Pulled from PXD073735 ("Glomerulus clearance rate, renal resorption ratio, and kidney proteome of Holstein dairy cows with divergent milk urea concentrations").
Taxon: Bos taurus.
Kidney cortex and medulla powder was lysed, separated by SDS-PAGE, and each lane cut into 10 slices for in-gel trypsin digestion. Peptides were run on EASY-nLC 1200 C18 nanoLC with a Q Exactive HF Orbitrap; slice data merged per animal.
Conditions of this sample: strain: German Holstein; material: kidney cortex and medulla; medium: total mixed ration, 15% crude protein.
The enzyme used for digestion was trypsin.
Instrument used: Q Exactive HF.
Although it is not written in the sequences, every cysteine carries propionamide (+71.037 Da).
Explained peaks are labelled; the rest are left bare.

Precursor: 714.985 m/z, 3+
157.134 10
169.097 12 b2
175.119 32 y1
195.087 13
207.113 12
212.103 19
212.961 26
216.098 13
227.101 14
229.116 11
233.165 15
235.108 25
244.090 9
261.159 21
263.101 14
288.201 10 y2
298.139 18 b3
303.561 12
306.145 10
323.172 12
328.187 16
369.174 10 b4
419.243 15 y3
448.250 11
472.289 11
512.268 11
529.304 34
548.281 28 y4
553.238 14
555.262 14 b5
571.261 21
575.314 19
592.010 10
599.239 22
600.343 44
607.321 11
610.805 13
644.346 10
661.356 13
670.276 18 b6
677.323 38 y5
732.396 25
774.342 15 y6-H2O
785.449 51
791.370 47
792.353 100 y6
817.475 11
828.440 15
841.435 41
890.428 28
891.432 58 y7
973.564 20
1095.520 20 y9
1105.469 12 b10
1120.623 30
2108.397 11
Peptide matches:
1. APEAWDYSQGFVN(deam)EEMIR | 90%
Share of listed intensity explained: 34% | Cleavages seen: 14 of 17 | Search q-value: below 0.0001 | Protein match: NADH-cytochrome b5 reductase 3 (CYB5R3, P07514) | Species: Bos taurus